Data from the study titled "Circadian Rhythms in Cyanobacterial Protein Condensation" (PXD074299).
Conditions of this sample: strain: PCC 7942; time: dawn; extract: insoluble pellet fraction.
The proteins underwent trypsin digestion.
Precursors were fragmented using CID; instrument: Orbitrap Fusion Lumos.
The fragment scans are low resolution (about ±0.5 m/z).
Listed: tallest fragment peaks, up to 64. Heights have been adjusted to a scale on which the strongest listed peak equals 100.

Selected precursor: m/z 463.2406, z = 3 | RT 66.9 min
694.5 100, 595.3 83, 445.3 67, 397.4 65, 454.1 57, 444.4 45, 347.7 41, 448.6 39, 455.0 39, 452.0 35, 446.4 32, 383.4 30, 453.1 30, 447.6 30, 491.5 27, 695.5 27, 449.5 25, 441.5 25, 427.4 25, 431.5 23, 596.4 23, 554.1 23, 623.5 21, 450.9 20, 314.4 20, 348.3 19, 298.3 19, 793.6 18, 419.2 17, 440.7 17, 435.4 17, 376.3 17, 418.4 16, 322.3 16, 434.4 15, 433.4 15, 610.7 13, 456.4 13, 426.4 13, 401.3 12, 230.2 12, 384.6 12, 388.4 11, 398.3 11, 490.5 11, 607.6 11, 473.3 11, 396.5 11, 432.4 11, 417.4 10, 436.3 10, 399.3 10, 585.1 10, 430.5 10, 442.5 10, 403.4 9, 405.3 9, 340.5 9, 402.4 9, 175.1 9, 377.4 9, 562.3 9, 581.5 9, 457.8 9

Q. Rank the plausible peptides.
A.
1) (tmt)-YVDSVGTFDR (85%)

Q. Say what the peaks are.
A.
y1 +R: 175.1
y5: 595.3
y5^2+: 298.3
y6^2+ +V: 347.7
y8^2+ +DS: 448.6
b5: 793.6
b5^2+: 397.4
y6 or b4: 694.5
y5 iso1: 596.4

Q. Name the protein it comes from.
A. Carboxyl-terminal-processing protease (Synpcc7942_0712, Q31QC5), residues 55 to 64.